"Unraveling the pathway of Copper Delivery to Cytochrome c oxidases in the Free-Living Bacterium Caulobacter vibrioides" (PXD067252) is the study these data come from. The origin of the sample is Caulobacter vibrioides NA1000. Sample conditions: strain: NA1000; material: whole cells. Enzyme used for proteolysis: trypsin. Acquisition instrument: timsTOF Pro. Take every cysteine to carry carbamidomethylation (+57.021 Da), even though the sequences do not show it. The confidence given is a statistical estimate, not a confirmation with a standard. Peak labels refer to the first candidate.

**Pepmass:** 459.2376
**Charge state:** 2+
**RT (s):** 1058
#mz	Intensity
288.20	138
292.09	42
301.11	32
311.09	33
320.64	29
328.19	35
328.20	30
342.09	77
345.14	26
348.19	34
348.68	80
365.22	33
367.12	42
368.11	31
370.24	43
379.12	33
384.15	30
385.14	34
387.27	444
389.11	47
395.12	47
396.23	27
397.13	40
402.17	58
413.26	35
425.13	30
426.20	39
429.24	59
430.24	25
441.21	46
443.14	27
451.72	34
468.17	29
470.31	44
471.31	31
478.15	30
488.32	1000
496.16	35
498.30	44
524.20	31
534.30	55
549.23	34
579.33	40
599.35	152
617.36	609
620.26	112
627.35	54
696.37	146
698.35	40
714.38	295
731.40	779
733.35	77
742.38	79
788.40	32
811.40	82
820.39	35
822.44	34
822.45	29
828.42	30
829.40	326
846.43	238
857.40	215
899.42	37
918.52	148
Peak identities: y2 +IR = 288.20 | y3 +V = 387.27 | y4 +T = 488.32 | y5 +E = 617.36 | y6 +N = 731.40 | y7 +D = 846.43 | b3 +ADN = 301.11 | y3-NH3 = 370.24 | y4-H2O = 470.31 | y5-H2O = 599.35 | y6-NH3 = 714.38 | y7-H2O = 828.42 | y7-NH3 = 829.40 | internal NET = 345.14
Match: ADNETVIR
Conf.: 0.99
Modified residues: none
Elemental formula: C37H64N12O15
Matched intensity: 62%
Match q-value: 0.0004
Measured neutral mass: 916.461 Da
Order taken from the database: I7-R8